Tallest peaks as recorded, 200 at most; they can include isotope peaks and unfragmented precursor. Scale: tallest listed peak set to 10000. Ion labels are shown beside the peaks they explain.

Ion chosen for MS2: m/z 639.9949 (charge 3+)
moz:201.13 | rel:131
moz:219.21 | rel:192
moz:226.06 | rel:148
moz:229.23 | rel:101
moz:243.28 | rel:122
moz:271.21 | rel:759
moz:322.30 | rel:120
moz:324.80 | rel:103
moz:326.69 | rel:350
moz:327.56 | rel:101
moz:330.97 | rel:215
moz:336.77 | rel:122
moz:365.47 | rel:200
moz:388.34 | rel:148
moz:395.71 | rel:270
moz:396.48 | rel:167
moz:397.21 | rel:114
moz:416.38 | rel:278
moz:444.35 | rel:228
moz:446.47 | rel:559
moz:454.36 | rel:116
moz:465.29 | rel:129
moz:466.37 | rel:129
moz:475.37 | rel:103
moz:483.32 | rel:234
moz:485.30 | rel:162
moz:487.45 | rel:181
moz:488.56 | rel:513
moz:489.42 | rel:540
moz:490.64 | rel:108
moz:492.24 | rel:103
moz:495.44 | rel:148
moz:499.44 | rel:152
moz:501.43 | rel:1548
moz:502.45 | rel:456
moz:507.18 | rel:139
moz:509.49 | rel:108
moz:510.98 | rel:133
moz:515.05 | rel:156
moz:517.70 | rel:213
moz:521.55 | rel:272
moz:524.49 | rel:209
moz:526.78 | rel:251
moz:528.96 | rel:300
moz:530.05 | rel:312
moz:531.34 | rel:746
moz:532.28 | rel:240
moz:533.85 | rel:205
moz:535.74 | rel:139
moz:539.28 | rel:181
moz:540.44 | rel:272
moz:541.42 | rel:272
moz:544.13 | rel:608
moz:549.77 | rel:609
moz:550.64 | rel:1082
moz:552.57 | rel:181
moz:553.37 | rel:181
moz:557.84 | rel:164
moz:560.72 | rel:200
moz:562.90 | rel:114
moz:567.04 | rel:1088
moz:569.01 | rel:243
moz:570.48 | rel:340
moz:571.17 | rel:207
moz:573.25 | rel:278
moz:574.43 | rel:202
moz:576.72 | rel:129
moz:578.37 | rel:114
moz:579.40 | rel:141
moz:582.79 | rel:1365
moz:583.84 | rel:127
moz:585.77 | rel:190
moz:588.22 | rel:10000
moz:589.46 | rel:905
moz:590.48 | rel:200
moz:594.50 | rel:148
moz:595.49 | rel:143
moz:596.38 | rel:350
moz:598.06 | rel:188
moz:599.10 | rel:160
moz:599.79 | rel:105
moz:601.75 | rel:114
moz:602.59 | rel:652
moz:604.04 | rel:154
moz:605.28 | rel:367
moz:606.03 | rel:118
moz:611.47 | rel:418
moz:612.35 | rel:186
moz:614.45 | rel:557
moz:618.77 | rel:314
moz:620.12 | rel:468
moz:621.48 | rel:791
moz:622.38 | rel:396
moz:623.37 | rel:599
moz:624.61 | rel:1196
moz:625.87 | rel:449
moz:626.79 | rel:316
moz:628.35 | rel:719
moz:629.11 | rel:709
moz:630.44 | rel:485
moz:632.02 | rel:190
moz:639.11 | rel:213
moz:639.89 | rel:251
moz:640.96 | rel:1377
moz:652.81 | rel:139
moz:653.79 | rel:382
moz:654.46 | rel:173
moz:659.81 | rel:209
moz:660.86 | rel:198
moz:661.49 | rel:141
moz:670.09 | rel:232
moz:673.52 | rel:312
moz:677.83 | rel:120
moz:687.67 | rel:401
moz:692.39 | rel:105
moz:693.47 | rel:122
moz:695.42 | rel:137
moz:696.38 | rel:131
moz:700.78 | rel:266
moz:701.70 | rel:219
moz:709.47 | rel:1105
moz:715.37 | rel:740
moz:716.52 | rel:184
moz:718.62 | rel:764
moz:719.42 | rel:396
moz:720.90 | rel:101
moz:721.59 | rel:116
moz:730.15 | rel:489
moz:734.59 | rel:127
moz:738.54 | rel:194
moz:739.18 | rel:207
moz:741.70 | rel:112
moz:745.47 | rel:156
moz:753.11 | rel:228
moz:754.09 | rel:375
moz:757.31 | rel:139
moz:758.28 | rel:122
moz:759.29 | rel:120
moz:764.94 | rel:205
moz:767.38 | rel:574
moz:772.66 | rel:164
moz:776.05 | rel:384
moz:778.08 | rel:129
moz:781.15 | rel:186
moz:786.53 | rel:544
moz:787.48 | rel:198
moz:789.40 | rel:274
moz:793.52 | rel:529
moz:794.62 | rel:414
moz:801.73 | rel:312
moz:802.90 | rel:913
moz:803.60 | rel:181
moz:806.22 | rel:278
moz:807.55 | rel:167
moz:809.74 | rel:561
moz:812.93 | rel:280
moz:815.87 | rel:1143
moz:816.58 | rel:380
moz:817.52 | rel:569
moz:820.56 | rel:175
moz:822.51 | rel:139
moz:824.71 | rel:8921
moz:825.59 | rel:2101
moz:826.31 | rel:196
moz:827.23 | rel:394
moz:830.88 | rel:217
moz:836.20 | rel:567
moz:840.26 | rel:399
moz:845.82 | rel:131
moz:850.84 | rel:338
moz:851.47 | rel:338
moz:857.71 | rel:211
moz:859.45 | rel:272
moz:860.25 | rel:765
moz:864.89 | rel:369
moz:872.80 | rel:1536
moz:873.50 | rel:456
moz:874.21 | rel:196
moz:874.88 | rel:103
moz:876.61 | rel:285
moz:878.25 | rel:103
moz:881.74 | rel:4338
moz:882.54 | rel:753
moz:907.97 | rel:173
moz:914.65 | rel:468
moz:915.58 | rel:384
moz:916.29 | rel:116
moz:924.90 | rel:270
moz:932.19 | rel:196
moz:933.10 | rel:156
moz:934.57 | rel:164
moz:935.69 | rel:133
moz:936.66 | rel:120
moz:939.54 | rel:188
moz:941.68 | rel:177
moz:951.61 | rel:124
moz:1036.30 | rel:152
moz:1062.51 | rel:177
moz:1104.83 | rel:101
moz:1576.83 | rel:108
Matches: no reliable match
Measured neutral mass: 1916.963 Da

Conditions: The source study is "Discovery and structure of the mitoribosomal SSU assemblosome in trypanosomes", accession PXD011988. Material from Trypanosoma brucei brucei TREU927 was analysed. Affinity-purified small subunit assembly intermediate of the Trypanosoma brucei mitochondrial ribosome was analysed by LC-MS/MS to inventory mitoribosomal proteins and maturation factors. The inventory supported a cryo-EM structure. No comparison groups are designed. Experimental condition: strain: TREU927; material: affinity-purified mitoribosomal small subunit assembly intermediate. Digestion enzyme: trypsin. Run on LTQ Orbitrap Elite. Expect fragment mass errors of up to 0.5 m/z.